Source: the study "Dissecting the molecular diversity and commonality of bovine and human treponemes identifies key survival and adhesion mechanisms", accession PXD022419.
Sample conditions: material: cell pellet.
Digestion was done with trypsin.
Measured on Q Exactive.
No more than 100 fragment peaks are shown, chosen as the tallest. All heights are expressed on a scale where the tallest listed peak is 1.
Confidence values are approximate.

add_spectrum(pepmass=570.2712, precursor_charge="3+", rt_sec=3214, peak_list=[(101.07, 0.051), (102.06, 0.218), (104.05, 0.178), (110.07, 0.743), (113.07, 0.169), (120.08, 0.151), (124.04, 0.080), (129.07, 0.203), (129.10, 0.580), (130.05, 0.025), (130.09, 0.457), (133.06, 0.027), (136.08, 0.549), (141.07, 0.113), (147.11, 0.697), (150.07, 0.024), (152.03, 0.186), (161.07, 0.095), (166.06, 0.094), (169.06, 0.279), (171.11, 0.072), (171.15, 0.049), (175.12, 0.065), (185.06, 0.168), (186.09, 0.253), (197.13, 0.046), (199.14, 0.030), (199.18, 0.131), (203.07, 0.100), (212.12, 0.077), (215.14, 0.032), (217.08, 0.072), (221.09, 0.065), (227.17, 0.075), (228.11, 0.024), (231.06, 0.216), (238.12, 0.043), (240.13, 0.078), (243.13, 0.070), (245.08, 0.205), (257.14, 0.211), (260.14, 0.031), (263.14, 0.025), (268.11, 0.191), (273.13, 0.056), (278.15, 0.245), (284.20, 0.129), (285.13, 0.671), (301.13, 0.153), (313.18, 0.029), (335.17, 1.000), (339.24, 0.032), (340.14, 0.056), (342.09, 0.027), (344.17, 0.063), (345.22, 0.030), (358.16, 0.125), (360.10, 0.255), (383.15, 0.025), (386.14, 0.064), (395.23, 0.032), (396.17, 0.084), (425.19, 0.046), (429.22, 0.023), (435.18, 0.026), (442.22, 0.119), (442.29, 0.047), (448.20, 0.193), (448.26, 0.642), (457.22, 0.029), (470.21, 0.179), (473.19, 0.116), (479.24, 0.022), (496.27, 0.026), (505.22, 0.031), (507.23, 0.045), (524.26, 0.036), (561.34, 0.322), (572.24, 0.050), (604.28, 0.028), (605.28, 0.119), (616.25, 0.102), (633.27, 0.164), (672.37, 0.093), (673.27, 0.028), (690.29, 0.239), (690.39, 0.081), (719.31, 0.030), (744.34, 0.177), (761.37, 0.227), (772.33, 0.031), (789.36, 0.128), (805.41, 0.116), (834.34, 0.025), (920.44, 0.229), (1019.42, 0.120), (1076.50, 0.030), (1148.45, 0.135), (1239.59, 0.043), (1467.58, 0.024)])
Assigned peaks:
ion	m/z
y1	147.11
y2	278.15
y3	335.17
y4	448.26
y5	561.34
y6	690.39
y7	805.41
y8	920.44
y11	1239.59
b2	186.09
b4	470.21
b5	633.27
b7	789.36
b9	1019.42
b10	1148.45
y1-H2O	129.10
y1-NH3	130.09
y2-H2O	260.14
y6-H2O	672.37
b2-NH3	169.06
b5-NH3	616.25
b6-NH3	673.27
b7-NH3	772.33
a4	442.22
a5	605.28
a7	761.37
internal IG	171.11
internal LI-CO	199.18
internal DD-CO	203.07
internal EL-CO	215.14
internal DE-CO	217.08
internal YG	221.09
internal LI	227.17
internal DD	231.06
internal EL	243.13
internal DE	245.08
internal FH-CO	257.14
internal HY-CO	273.13
internal LIG	284.20
internal FH	285.13
internal HY	301.13
internal DDE-H2O	342.09
internal DEL	358.16
internal DDE	360.10
internal FHY	448.20
internal HYGV	457.22
internal DDEL	473.19
internal FHYG	505.22
immonium Q	101.07
immonium E	102.06
immonium M	104.05
immonium H	110.07
immonium F	120.08
immonium Y	136.08
Potential peptides:
#1 GQFHYGVDDELIGMK	0.99
Mass error: -0.5 ppm
Cleavages seen: 11 of 14
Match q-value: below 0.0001
Observed mass: 1707.792 Da
Stretches of unproven order: G1-Q2, F3-H4, G6-V7